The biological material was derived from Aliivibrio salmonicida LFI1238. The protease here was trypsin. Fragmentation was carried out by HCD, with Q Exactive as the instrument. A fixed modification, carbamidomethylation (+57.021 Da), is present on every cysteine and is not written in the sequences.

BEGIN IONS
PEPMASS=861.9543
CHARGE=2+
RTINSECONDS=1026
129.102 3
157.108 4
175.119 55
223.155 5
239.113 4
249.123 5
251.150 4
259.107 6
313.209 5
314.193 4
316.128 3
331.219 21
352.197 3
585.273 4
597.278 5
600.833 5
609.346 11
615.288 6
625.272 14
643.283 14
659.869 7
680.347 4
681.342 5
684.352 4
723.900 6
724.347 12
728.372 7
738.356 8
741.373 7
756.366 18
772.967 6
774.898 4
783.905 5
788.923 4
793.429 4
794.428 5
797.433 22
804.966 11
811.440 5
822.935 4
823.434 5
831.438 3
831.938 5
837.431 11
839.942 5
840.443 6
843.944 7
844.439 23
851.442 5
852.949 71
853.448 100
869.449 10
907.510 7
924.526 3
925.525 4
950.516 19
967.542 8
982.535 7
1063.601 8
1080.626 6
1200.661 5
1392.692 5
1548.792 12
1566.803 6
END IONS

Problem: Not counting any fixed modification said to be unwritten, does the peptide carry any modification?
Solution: No, nothing to report.

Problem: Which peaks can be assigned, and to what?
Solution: y1 at 175.119, y2 at 331.219, y5 at 684.352, y6 at 741.373, y8 at 967.542, y9 at 1080.626, y10(2+) at 609.346, y11(2+) at 659.869, y13(2+) at 723.900, y14(2+) at 797.433, b6 at 643.283, b7 at 756.366, b8 at 869.449, b9 at 982.535, b13 at 1392.692, b14 at 1548.792, b14(2+) at 774.898, y1-18 at 157.108, y2-18 at 313.209, y2-17 at 314.193, y6-17 at 724.347, y7-17 at 837.431, y8-17 at 950.516, y9-17 at 1063.601, y10-17 at 1200.661, y10-17(2+) at 600.833, y14-17(2+) at 788.923, b2-18 at 259.107, b3-18 at 316.128, b6-18 at 625.272, b7-18 at 738.356, b8-18 at 851.442, a2 at 249.123, a6 at 615.288, a7 at 728.372, parent-18(2+) at 852.949, parent-17(2+) at 853.448, internal HI-28 at 223.155, internal TH at 239.113, internal HI at 251.150, internal THI at 352.197

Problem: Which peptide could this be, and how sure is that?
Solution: EFGATHIIIGHSERR - almost certain, 99%